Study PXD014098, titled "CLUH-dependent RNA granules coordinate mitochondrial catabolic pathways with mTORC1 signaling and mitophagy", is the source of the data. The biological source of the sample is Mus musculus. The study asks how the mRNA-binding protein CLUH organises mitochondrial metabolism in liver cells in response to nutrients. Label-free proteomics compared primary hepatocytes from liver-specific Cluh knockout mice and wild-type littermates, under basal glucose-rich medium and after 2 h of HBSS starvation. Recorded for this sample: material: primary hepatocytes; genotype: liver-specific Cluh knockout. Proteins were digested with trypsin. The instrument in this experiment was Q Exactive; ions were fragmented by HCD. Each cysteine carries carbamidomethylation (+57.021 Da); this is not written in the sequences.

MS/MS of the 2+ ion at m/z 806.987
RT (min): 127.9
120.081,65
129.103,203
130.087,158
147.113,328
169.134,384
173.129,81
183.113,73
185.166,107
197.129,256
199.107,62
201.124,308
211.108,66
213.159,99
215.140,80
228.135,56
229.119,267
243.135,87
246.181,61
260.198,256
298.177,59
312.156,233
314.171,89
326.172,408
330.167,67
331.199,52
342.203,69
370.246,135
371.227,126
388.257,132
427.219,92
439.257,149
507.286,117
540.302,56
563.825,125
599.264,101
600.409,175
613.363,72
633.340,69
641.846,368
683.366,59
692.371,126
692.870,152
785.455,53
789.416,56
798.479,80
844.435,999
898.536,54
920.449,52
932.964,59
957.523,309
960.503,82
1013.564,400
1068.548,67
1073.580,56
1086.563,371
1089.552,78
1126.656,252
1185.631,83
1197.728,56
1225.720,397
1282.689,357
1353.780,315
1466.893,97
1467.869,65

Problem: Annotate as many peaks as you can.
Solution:
- 1013.564: b9
- 1225.720: b11
- 147.113: y1
- 1353.780: b12
- 260.198: y2
- 1126.656: b10
- 129.103: y1-H2O
- 600.409: y5
- 130.087: y1-NH3
- 370.246: y3-H2O
- 388.257: y3
- 371.227: y3-NH3
- 563.825: b10 2+
- 507.286: b9 2+
- 185.166: a2
- 213.159: b2
- 798.479: precursor-NH3 2+
- 613.363: b11 2+
- 342.203: internal IDL
- 1197.728: a11
- 898.536: b8
- 785.455: b7

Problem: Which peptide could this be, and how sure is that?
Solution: IVVTRSEIDLVQIK
Posterior probability: 99%
Further peaks fit a co-eluting peptide: EVTPVELPNCNLVK/2 at m/z 806.43, with b2 229.119, y2 246.181, b3 330.167, b4 427.219, y5 633.340, y7 844.435, y8 957.523, y9 1086.563, y10 1185.631, y11 1282.689